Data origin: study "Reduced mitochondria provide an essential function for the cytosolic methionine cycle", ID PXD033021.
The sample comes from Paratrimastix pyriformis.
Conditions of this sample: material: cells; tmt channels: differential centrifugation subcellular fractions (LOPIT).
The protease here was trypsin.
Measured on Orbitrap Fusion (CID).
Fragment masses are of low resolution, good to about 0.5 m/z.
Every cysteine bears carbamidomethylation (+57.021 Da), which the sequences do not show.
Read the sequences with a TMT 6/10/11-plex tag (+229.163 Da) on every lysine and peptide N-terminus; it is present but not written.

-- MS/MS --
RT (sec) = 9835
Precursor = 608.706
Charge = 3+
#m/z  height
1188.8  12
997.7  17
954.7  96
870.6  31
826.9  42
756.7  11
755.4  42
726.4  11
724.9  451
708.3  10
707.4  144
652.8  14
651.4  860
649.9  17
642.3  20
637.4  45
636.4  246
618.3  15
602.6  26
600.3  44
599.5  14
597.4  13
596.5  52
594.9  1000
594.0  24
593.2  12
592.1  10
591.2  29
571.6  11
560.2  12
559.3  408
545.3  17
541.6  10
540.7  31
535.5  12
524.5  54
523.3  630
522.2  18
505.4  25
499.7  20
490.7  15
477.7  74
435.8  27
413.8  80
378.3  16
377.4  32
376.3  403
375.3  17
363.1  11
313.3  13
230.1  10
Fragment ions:
376.3 y1
523.3 y2
636.4 y3
707.4 y4
870.6 y5
435.8 y5^2+
755.4 b5
413.8 b6^2+
954.7 b7
477.7 b7^2+
559.3 b8^2+
594.9 b9^2+
651.4 b10^2+
724.9 b11^2+
505.4 y2-18
377.4 y1 isotope
524.5 y2 isotope
637.4 y3 isotope
708.3 y4 isotope
Best match: ALDILAQYALFK
Estimated confidence: 0.99
Chemical formula: C82[13C]8H144N16[15N]2O21; Calculated mass: 1823.0963 Da; Share of listed intensity explained: 89%; Cleavages seen: 7 of 11; From protein: 60S ribosome subunit biogenesis protein NIP7 homolog (PAPYR_4302, A0ABQ8UL82); Species: Paratrimastix pyriformis; Measured neutral mass: 1823.096 Da; Specificity: one end was not made by the enzyme; Residues whose order the peaks leave open: A1-L5